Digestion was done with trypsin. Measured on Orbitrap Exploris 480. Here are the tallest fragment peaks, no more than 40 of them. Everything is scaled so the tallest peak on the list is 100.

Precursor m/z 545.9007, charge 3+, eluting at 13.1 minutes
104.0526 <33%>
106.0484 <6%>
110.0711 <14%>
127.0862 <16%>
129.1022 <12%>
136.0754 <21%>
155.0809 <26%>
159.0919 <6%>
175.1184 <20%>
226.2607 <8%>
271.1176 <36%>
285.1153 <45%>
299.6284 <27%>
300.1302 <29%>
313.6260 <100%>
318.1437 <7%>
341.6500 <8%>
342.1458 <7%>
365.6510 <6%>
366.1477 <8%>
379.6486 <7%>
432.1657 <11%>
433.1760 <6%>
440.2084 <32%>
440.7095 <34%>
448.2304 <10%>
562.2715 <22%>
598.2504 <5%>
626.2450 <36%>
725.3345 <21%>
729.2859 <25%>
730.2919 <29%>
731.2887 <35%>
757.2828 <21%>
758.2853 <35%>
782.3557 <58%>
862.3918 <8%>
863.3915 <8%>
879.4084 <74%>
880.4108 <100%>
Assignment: C(cam)RDHGMPGYNSWR (0.99)
PTMs: carbamidomethylation on C1 | Chemical formula: C68H98N24O20S2 | Calculated mass: 1634.6831 Da | Matched intensity: 66% | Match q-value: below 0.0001 | Measured neutral mass: 1634.680 Da | Residues whose order the peaks leave open: C1-D3, S11-W12
Peak labels:
104.0526 <33%> imm(M)
106.0484 <6%> ?
110.0711 <14%> imm(H)
127.0862 <16%> internal-PG-CO
129.1022 <12%> ?
136.0754 <21%> imm(Y)
155.0809 <26%> internal-PG
159.0919 <6%> imm(W)
175.1184 <20%> y1
226.2607 <8%> ?
271.1176 <36%> ?
285.1153 <45%> b4^2+
299.6284 <27%> ?
300.1302 <29%> ?
313.6260 <100%> b5^2+
318.1437 <7%> internal-PGY
341.6500 <8%> ?
342.1458 <7%> ?
365.6510 <6%> ?
366.1477 <8%> ?
379.6486 <7%> ?
432.1657 <11%> b3
433.1760 <6%> ?
440.2084 <32%> y7^2+
440.7095 <34%> y7^2+ isotope
448.2304 <10%> y3
562.2715 <22%> y4
598.2504 <5%> a5
626.2450 <36%> b5
725.3345 <21%> y5
729.2859 <25%> a6
730.2919 <29%> ?
731.2887 <35%> b12^2+
757.2828 <21%> b6
758.2853 <35%> ?
782.3557 <58%> y6
862.3918 <8%> ?
863.3915 <8%> ?
879.4084 <74%> y7
880.4108 <100%> ?